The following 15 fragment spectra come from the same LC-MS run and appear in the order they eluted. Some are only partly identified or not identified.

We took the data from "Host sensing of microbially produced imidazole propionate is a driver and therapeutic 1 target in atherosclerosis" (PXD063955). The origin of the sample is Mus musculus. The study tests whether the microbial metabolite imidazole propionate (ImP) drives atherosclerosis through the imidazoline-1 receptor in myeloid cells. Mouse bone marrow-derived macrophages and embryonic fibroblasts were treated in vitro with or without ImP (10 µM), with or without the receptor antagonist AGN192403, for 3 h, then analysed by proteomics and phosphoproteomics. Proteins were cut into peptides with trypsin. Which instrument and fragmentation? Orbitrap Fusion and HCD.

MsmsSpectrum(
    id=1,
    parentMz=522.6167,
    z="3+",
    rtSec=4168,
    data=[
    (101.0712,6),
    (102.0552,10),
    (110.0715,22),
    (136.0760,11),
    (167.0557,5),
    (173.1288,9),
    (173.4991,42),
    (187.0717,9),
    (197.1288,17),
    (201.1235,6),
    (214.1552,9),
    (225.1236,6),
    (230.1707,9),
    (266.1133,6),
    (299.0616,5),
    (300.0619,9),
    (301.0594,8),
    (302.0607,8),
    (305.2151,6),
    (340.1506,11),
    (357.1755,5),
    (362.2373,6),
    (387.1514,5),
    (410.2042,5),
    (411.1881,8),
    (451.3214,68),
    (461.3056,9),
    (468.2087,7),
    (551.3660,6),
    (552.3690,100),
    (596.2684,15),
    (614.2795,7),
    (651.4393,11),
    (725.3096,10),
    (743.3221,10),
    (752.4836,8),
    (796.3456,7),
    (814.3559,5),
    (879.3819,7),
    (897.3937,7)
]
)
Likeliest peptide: QLDAGEEATVTK(+304.21) [99%]
Bond coverage: 7 of 11; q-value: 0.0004; Protein: Prolyl 4-hydroxylase subunit alpha-2 (P4ha2, Q60716)
Peaks accounted for: 101.0712 = a1; 102.0552 = immonium E; 173.1288 = internal TV-CO; 187.0717 = internal DA; 201.1235 = internal TV; 214.1552 = a2; 225.1236 = b2-NH3; 305.2151 = tag ion; 340.1506 = b3-NH3; 357.1755 = b3; 387.1514 = internal AGEE; 410.2042 = b4-H2O; 411.1881 = b4-NH3; 451.3214 = y1; 468.2087 = b5-NH3; 552.3690 = y2; 596.2684 = b6-H2O; 614.2795 = b6; 651.4393 = y3; 725.3096 = b7-H2O; 743.3221 = b7; 752.4836 = y4; 796.3456 = b8-H2O; 814.3559 = b8; 897.3937 = b9-H2O

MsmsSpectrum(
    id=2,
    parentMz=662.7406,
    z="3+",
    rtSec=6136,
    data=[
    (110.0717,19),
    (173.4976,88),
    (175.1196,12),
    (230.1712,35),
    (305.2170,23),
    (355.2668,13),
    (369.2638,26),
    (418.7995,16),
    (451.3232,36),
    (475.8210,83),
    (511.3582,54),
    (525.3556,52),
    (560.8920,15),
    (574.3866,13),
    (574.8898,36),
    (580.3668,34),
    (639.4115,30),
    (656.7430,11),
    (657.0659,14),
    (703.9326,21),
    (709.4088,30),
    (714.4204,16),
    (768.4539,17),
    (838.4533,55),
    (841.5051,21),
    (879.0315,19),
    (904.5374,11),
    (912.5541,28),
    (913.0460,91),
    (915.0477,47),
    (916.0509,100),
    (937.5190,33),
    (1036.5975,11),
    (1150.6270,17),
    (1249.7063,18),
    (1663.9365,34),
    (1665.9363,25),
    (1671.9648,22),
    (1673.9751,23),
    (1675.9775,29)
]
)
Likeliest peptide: (+304.21)-K(+304.21)VNVVEQ(+0.98)EK(+304.21) [99%]
Bond coverage: 8 of 8; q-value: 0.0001
Peaks accounted for: 305.2170 = tag ion; 369.2638 = b1 2+; 418.7995 = b2 2+; 451.3232 = y1; 475.8210 = b3 2+; 525.3556 = b4 2+; 574.8898 = b5 2+; 580.3668 = y2; 639.4115 = b6 2+; 656.7430 = precursor-H2O 3+; 657.0659 = precursor-NH3 3+; 703.9326 = b7 2+; 709.4088 = y3; 768.4539 = b8 2+; 838.4533 = y4; 937.5190 = y5; 1036.5975 = y6; 1150.6270 = y7; 1249.7063 = y8

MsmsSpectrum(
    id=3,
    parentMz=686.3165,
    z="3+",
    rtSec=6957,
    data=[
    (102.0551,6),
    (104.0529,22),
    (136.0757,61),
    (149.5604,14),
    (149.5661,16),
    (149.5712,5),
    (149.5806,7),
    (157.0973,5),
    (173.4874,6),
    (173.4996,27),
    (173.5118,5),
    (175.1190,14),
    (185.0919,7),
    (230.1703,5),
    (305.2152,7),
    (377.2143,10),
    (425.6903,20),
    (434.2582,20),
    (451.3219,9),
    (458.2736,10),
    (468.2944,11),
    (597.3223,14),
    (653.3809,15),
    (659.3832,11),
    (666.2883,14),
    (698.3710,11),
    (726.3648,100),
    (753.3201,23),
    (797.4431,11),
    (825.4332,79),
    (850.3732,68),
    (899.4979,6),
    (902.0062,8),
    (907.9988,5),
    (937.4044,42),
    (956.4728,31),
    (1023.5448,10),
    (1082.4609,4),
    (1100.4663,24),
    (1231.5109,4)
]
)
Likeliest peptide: (+304.21)-EYEVMYSPSC(+57.02)ETTR picked at isotope +1 [99%]
Bond coverage: 11 of 13; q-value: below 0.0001; Protein: La-related protein 4 (Larp4, Q8BWW4)
Peaks accounted for: 102.0551 = immonium E; 104.0529 = immonium M; 136.0757 = immonium Y; 157.0973 = internal SP-CO; 175.1190 = y1; 185.0919 = internal SP; 305.2152 = tag ion; 377.2143 = y3; 425.6903 = y7 2+; 434.2582 = b1; 597.3223 = b2; 666.2883 = y5; 698.3710 = a3; 726.3648 = b3; 753.3201 = y6; 797.4431 = a4; 825.4332 = b4; 850.3732 = y7; 937.4044 = y8; 956.4728 = b5; 1082.4609 = y9-H2O; 1100.4663 = y9; 1231.5109 = y10

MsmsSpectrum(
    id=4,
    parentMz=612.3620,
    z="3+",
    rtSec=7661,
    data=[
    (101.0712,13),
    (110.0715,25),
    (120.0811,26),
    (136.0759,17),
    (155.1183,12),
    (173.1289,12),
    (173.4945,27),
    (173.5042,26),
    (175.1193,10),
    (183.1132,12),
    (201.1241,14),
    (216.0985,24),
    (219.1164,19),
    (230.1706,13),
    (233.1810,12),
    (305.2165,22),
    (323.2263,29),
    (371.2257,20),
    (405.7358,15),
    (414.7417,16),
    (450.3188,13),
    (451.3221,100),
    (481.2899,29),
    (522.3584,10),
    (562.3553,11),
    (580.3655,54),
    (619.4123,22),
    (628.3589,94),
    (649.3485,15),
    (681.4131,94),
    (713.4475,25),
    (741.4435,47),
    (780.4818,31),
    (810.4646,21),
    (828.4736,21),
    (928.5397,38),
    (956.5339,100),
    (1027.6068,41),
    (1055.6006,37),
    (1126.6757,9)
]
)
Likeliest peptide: RQPVFISQVVTEK(+304.21) [99%]
Bond coverage: 9 of 12; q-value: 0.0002; Protein: Protein transport protein Sec31A (Sec31a, Q3UPL0)
Peaks accounted for: 101.0712 = immonium Q; 120.0811 = immonium F; 173.1289 = internal IS-CO; 183.1132 = internal IS-H2O; 201.1241 = internal IS; 216.0985 = internal SQ; 305.2165 = tag ion; 371.2257 = b6 2+; 405.7358 = b7-H2O 2+; 414.7417 = b7 2+; 451.3221 = y1; 481.2899 = b4; 562.3553 = y2-H2O; 580.3655 = y2; 628.3589 = b5; 681.4131 = y3; 713.4475 = a6; 741.4435 = b6; 780.4818 = y4; 810.4646 = b7-H2O; 828.4736 = b7; 928.5397 = a8; 956.5339 = b8; 1027.6068 = a9; 1055.6006 = b9

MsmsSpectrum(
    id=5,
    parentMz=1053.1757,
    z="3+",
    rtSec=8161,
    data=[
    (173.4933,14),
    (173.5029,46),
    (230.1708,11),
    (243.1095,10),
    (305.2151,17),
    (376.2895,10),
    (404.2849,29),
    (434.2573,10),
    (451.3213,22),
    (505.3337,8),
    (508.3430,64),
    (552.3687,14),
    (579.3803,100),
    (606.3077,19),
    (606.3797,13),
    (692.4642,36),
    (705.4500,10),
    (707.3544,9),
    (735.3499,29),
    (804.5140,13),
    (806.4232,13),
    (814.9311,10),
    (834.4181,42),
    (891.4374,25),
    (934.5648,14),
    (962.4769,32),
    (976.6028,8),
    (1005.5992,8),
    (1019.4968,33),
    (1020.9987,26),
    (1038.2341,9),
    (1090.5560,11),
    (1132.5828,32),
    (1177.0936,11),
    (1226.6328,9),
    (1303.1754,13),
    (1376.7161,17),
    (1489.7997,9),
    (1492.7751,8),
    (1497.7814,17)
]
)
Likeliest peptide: (+304.21)-EGDEVGAGITDDNEDENSANQIAGK(+304.21) picked at isotope +1 [95%]
Bond coverage: 14 of 24; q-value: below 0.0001; Protein: Integrator complex subunit 14 (Ints14, Q8R3P6)
Peaks accounted for: 243.1095 = internal NQ; 305.2151 = tag ion; 434.2573 = b1; 451.3213 = y1; 508.3430 = y2; 579.3803 = y3; 606.3077 = b3; 692.4642 = y4; 707.3544 = a4; 735.3499 = b4; 806.4232 = a5; 834.4181 = b5; 891.4374 = b6; 934.5648 = y6; 962.4769 = b7; 1005.5992 = y7; 1019.4968 = b8; 1132.5828 = b9

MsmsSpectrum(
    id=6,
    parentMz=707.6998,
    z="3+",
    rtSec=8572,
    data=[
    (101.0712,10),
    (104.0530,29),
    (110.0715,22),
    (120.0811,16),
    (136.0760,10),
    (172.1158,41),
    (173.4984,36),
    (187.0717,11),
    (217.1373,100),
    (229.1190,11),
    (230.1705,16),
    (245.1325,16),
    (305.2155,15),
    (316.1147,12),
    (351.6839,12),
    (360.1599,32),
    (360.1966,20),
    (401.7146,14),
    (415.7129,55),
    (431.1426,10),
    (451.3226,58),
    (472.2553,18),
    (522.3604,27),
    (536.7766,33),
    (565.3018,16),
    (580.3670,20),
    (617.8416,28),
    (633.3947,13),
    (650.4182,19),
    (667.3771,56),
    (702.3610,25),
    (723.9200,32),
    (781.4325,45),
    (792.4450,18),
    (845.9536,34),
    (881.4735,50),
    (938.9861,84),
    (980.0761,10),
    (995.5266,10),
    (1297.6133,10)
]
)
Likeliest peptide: MLDAEDIVNTARPDEK(+304.21) [99%]
Bond coverage: 11 of 15; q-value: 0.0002; Protein: Alpha-actinin-4 (Actn4, P57780)
Peaks accounted for: 104.0530 = immonium M; 187.0717 = internal DA; 217.1373 = a2; 229.1190 = internal LD; 245.1325 = b2; 305.2155 = tag ion; 316.1147 = internal DAE; 360.1599 = b3; 431.1426 = internal DAED; 451.3226 = y1; 580.3670 = y2; 617.8416 = y8 2+; 667.3771 = y9 2+; 723.9200 = y10 2+; 781.4325 = y11 2+; 792.4450 = y4; 845.9536 = y12 2+; 881.4735 = y13 2+; 938.9861 = y14 2+; 995.5266 = y15 2+

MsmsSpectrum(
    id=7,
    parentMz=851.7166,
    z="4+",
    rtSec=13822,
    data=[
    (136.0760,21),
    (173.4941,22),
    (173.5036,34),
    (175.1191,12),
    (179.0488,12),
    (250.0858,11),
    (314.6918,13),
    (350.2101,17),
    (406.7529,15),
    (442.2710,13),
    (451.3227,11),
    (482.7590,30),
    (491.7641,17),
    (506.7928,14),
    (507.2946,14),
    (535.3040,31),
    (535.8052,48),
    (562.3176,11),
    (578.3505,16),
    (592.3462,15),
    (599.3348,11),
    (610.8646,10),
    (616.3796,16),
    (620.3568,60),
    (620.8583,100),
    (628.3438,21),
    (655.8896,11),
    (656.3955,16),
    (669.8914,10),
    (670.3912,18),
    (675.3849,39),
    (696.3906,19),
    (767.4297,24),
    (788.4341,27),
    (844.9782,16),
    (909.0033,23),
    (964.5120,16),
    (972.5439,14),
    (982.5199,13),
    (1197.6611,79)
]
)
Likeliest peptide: (+304.21)-EQPEK(+304.21)EPELQQYVPQLQN(+0.98)NTILR [75%] or (+304.21)-EQPEK(+304.21)EPELQQYVPQLQ(+0.98)NNTILR [10%]
Positional isomers that this scan does not fully resolve.
Protein: Eukaryotic translation initiation factor 3 subunit A (Eif3a, P23116)
Peaks accounted for, taking the likeliest candidate: 136.0760 = immonium Y; 175.1191 = y1; 442.2710 = internal NTIL; 562.3176 = b2; 599.3348 = y10 2+; 610.8646 = b5 2+; 616.3796 = y5; 675.3849 = b6 2+; 788.4341 = b8 2+; 844.9782 = b9 2+; 909.0033 = b10 2+; 964.5120 = b11-NH3 2+; 972.5439 = y8; 1197.6611 = y10

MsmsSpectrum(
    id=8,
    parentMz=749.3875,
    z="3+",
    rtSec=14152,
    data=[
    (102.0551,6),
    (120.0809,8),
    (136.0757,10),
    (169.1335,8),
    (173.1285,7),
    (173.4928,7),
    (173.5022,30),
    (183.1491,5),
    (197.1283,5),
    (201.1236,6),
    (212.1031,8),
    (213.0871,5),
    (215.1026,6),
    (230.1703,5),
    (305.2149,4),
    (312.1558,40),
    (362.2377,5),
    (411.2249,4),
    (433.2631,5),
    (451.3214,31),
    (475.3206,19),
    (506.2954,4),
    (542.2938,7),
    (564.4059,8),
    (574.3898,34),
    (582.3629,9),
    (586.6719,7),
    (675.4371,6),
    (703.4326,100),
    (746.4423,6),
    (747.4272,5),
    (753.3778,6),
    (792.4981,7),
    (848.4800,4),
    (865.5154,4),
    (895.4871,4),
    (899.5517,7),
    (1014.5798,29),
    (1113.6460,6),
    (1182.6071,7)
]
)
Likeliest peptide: (+304.21)-GLVEPVDVVDNADGTQTVN [90%]
Bond coverage: 7 of 18; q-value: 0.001; Protein: Filamin-A (Flna, Q8BTM8)
Peaks accounted for: 102.0551 = immonium E; 169.1335 = internal PV-CO; 173.1285 = internal TV-CO; 197.1283 = internal PV; 201.1236 = internal TV; 215.1026 = y2-NH3; 305.2149 = tag ion; 312.1558 = internal PVD; 362.2377 = b1; 411.2249 = internal PVDV; 475.3206 = b2; 574.3898 = b3; 675.4371 = a4; 703.4326 = b4; 899.5517 = b6; 1014.5798 = b7; 1113.6460 = b8

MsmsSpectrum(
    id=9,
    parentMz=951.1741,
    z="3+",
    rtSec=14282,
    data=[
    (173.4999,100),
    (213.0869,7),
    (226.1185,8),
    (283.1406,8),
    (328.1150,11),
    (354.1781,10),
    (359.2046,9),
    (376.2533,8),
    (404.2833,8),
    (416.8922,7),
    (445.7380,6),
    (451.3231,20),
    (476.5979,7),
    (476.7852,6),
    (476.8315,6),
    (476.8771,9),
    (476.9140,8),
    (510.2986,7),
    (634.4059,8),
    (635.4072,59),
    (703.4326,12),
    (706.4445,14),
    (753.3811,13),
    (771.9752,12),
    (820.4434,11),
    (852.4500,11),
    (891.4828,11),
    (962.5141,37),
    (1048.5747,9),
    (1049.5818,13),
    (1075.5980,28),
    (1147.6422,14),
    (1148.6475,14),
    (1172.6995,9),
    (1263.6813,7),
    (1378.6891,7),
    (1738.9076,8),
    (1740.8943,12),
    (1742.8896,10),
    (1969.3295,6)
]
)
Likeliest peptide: (+304.21)-VGETEAALPDDFEPQGALAPSK(+304.21) picked at isotope +1 [90%]
Bond coverage: 9 of 21; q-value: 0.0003; Protein: DNA-directed RNA polymerase I subunit RPA34 (Polr1g, Q76KJ5)
Peaks accounted for: 283.1406 = internal PQG; 328.1150 = internal PDD; 354.1781 = internal PQGA; 404.2833 = b1; 451.3231 = y1; 635.4072 = y3; 706.4445 = y4; 820.4434 = b5; 891.4828 = b6; 962.5141 = b7; 1075.5980 = b8; 1172.6995 = y9

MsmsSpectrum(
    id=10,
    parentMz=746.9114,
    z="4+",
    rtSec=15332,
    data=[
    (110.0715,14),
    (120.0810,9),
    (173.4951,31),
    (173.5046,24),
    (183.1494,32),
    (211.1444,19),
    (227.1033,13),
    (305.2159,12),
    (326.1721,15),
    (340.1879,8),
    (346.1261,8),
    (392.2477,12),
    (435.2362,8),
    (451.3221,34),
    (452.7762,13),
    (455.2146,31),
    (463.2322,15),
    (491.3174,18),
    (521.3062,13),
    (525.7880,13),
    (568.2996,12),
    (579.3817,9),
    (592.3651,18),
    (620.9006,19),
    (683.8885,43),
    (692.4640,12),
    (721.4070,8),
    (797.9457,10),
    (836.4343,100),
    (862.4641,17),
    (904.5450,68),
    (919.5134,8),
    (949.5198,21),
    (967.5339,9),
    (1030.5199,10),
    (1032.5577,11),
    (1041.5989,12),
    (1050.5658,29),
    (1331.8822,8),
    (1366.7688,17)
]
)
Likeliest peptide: (+304.21)-SVTEDLTPIEDIPEVHPDLQK(+304.21) picked at isotope +1 [99%]
Bond coverage: 15 of 20; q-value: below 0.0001; Protein: ATP-dependent RNA helicase DDX51 (Ddx51, Q6P9R1)
Peaks accounted for: 110.0715 = immonium H; 183.1494 = internal PI-CO; 211.1444 = internal PI; 227.1033 = internal PE; 305.2159 = tag ion; 326.1721 = internal DIP; 340.1879 = internal PIE; 346.1261 = internal TED; 392.2477 = b1; 451.3221 = y1; 452.7762 = y5 2+; 455.2146 = internal PIED; 463.2322 = internal PEVH; 491.3174 = b2; 521.3062 = y6 2+; 568.2996 = internal PIEDI; 579.3817 = y2; 592.3651 = b3; 683.8885 = y9 2+; 692.4640 = y3; 721.4070 = b4; 797.9457 = y11 2+; 836.4343 = b5; 862.4641 = y12 2+; 904.5450 = y5; 949.5198 = b6; 967.5339 = y14 2+; 1032.5577 = b7-H2O; 1041.5989 = y6; 1050.5658 = b7; 1366.7688 = y9

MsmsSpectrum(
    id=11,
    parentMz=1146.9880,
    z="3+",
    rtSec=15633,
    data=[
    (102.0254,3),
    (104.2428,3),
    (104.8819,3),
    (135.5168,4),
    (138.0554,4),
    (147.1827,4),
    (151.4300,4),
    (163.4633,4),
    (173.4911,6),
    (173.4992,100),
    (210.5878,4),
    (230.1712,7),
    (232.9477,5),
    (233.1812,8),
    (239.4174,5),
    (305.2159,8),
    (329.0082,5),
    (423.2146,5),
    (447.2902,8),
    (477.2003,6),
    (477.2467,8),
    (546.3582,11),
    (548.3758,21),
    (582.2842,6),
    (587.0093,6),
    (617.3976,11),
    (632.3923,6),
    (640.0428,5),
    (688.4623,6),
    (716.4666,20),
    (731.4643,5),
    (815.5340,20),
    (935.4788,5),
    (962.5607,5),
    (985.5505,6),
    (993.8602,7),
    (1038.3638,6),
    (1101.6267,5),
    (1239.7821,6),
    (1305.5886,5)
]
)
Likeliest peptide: (+304.21)-AAVAVVPLLSEDK(+304.21)PVTMSETENPK(+304.21) picked at isotope +1 [80%] or (+304.21)-AAVAVVPLLSEDK(+304.21)PVTMSETEN(+0.98)PK(+304.21) [10%]
A deamidated peptide is hard to tell from a heavier isotope of the unmodified one.
Protein: Zinc finger CCCH domain-containing protein 11A (Zc3h11a, Q6NZF1)
Peaks accounted for, taking the likeliest candidate: 305.2159 = tag ion; 447.2902 = b2; 546.3582 = b3; 548.3758 = y2; 617.3976 = b4; 716.4666 = b5; 815.5340 = b6

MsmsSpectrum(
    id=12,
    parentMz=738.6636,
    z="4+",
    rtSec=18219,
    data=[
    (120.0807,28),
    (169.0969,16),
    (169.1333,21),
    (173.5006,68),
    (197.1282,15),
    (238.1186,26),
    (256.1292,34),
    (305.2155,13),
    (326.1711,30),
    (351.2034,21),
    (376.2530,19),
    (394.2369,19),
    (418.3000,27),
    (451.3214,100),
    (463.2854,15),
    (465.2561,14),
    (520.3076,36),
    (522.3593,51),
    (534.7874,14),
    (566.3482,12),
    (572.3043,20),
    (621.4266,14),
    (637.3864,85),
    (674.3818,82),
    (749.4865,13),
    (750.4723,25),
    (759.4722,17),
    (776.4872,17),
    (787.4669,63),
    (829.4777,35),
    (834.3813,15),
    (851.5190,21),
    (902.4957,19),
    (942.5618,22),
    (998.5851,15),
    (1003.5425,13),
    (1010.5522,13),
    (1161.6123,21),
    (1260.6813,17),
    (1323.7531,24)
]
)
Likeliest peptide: (+304.21)-ASGPGLN(+0.98)TTGVPASLPVEFTIDAK(+304.21) [99%]
Bond coverage: 16 of 23; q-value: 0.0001; Protein: Filamin-A (Flna, Q8BTM8)
Peaks accounted for: 120.0807 = immonium F; 169.0969 = internal PA; 169.1333 = internal VP-CO; 197.1282 = internal VP; 238.1186 = internal PAS-H2O; 256.1292 = internal PAS; 305.2155 = tag ion; 326.1711 = internal PVE; 376.2530 = b1; 451.3214 = y1; 463.2854 = b2; 520.3076 = b3; 522.3593 = y2; 637.3864 = y3; 674.3818 = b5; 750.4723 = y4; 759.4722 = a6; 787.4669 = b6; 851.5190 = y5; 902.4957 = b7; 998.5851 = y6; 1003.5425 = b8; 1161.6123 = b10; 1260.6813 = b11; 1323.7531 = y9

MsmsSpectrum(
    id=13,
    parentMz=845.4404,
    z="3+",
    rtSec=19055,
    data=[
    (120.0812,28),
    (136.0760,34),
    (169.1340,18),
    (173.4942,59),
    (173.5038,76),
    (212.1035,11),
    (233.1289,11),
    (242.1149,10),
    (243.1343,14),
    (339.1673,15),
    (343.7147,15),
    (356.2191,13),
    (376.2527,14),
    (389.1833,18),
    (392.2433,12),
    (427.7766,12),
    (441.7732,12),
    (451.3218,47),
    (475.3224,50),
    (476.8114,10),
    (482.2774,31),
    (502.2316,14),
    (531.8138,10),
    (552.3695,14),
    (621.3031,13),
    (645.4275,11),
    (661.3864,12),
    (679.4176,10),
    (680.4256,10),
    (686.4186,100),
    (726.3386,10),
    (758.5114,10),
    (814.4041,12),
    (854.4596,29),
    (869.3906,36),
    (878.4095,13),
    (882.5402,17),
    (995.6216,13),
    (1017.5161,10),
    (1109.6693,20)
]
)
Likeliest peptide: (+304.21)-AVPNPVINPYQPAPPSGYFMA [90%]
Bond coverage: 7 of 20; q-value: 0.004; Protein: Polyadenylate-binding protein 1 (Pabpc1, P29341)
Peaks accounted for: 120.0812 = immonium F; 136.0760 = immonium Y; 242.1149 = internal PSG; 339.1673 = internal PPSG; 376.2527 = b1; 389.1833 = internal PYQ; 475.3224 = b2; 502.2316 = internal PPSGY; 686.4186 = b4; 869.3906 = y8; 882.5402 = b6; 995.6216 = b7; 1109.6693 = b8

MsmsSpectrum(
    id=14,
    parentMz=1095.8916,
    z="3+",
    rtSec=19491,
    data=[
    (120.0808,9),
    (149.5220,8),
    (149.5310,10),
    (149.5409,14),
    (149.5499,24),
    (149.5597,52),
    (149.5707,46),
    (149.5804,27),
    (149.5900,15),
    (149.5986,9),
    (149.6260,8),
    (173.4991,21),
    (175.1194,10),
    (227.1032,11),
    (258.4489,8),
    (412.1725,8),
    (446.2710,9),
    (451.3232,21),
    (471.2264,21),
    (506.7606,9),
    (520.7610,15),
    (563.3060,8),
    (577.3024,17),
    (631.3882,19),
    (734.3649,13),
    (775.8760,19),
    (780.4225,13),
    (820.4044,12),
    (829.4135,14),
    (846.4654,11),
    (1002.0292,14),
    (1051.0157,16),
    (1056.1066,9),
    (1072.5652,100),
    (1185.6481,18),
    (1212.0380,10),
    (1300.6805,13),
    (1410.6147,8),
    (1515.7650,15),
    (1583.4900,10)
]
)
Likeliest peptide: (+304.21)-TRS(+79.97)PDVISSASTALSQDIPEIASEALSR [85%]
Bond coverage: 11 of 27; Protein: Enhancer of mRNA-decapping protein 4 (Edc4, Q3UJB9)
Peaks accounted for: 175.1194 = y1; 227.1032 = internal PE; 446.2710 = y4; 471.2264 = b5 2+; 520.7610 = b6 2+; 577.3024 = b7 2+; 631.3882 = b3-H3PO4; 734.3649 = b11-H2O 2+; 780.4225 = b13-H3PO4 2+; 820.4044 = b13-H2O 2+; 829.4135 = b13 2+; 846.4654 = y8; 1002.0292 = b17-H3PO4 2+; 1051.0157 = b17 2+; 1072.5652 = y10; 1185.6481 = y11; 1300.6805 = y12; 1515.7650 = y14

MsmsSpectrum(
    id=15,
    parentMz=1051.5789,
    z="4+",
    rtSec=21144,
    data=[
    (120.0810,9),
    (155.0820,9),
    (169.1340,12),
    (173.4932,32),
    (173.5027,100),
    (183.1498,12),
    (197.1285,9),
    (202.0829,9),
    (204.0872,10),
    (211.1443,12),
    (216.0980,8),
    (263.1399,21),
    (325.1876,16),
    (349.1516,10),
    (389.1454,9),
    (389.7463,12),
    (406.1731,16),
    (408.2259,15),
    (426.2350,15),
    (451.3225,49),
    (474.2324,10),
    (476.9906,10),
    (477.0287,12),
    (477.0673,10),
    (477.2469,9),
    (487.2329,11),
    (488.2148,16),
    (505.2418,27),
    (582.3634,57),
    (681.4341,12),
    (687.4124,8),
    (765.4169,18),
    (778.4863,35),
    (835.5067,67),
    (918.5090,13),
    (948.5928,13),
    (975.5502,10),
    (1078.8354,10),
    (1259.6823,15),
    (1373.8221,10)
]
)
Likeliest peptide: NSFGVIPSTPLAIHTPLMPNQSIDVSLPLNTLGPVMK(+304.21) [90%]
Bond coverage: 11 of 36; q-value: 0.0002; Protein: AP-2 complex subunit beta (Ap2b1, Q9DBG3)
Peaks accounted for: 120.0810 = immonium F; 155.0820 = internal GP; 169.1340 = internal PV-CO; 183.1498 = internal IP-CO; 197.1285 = internal PV; 202.0829 = b2; 211.1443 = internal IP; 216.0980 = internal QS; 325.1876 = internal PLN; 349.1516 = b3; 389.1454 = b4-NH3; 389.7463 = y4 2+; 406.1731 = b4; 426.2350 = internal PLNT; 451.3225 = y1; 477.2469 = a5; 487.2329 = b5-H2O; 488.2148 = b5-NH3; 505.2418 = b5; 582.3634 = y2; 681.4341 = y3; 687.4124 = y10 2+; 778.4863 = y4; 835.5067 = y5; 948.5928 = y6; 1373.8221 = y10